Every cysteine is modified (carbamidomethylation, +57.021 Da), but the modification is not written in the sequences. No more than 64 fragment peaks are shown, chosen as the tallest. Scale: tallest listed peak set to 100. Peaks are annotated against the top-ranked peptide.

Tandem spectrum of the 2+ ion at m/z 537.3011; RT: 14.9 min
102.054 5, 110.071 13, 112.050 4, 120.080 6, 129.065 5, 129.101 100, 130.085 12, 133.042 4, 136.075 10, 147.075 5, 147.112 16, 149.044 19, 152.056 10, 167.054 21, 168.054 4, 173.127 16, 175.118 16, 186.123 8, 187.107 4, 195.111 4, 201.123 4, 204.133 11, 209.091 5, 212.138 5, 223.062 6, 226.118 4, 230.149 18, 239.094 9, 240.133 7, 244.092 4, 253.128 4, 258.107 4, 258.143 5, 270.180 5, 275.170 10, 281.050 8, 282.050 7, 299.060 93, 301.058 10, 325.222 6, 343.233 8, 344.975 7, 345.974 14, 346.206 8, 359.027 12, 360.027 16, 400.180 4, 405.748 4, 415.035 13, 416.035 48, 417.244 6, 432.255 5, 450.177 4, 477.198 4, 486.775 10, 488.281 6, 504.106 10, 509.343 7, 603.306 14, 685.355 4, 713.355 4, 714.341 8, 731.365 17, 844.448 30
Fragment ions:
y1: 147.112
y2: 204.133
y3: 275.170
y4: 346.206
y5: 417.244
y6: 488.281
y7: 603.306
y8: 731.365
y9: 844.448
y10²⁺: 486.775
b2: 230.149
b3: 343.233
y1-H2O: 129.101
y1-NH3: 130.085
y2-H2O: 186.123
y2-NH3: 187.107
y3-NH3: 258.143
y8-H2O: 713.355
y8-NH3: 714.341
b2-H2O: 212.138
b3-H2O: 325.222
internal-DAA: 258.107
Plausible peptides:
  TKLQDAAAAGK | near certain
Mods: none; Molecular formula: C45H80N14O16; Explained intensity: 40%

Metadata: Peptides were produced with trypsin as the protease. Peptides were fragmented with HCD and the spectra were recorded on Orbitrap Fusion Lumos.